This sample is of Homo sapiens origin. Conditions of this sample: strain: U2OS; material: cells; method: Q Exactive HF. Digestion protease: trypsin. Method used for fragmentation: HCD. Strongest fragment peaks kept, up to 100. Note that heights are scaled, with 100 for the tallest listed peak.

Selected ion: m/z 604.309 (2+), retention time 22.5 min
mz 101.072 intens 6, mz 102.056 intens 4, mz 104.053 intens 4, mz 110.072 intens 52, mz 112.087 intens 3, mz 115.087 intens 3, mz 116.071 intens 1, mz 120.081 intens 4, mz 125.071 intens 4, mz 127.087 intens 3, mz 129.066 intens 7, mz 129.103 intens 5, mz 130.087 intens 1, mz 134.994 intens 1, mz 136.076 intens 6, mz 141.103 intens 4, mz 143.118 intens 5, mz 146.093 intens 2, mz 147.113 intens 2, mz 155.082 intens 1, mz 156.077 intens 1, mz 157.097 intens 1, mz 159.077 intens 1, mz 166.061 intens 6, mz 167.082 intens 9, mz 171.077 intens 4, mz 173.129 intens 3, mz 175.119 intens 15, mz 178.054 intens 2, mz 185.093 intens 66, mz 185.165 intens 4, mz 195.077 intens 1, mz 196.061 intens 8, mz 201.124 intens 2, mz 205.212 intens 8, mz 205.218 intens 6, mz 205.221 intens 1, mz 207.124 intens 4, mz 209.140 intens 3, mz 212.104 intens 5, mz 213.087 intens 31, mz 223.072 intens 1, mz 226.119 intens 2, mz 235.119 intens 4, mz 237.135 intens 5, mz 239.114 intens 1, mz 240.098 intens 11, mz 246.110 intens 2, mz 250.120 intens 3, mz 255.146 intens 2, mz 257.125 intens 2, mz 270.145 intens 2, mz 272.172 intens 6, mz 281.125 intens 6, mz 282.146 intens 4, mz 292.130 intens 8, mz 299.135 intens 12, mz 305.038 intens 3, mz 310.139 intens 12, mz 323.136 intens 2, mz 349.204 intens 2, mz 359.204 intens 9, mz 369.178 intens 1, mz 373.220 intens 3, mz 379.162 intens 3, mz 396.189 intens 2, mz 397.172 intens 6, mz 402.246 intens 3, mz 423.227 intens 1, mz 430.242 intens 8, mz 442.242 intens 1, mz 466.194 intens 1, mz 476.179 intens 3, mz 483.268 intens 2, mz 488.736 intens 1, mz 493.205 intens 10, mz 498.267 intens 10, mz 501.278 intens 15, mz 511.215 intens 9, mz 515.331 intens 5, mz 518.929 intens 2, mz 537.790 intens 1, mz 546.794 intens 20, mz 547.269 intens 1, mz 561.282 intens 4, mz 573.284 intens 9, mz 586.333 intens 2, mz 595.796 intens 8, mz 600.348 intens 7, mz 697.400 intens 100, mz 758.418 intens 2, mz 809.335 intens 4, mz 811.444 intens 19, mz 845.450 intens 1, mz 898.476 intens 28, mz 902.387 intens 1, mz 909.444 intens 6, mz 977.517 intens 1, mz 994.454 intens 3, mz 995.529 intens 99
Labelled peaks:
y1 +R 175.119
y2 +P 272.172
y3 +S 359.204
y4 +A 430.242
y5 +A 501.278
y6 +V 600.348
y7 +P 697.400
y7^2 349.204
y8 +N 811.444
y9 +S 898.476
y10 +P 995.529
y10^2 498.267
y11^2 +P 546.794
b2 +DP 213.087
b3 +P 310.139
b4 +S 397.172
b5 +N 511.215
y2-NH3 255.146
y5-H2O 483.268
y10-H2O 977.517
y11-H2O^2 537.790
b2-H2O 195.077
b3-H2O 292.130
b4-H2O 379.162
b5-H2O 493.205
a2 185.093
a3 282.146
a4 369.178
precursor-NH3^2 595.796
internal AS 159.077
internal NP 212.104
internal PSN-H2O 281.125
internal PSN 299.135
internal PPSN 396.189
imm. R-NH3 112.087
Likeliest peptide: DPPSNPVAASPR
Estimated probability: 99%
Mods: none; Formula: C51H82N16O18; Calculated mass: 1206.5993 Da; Bond coverage: 11 of 11; Organism: Homo sapiens; Order taken from the database: none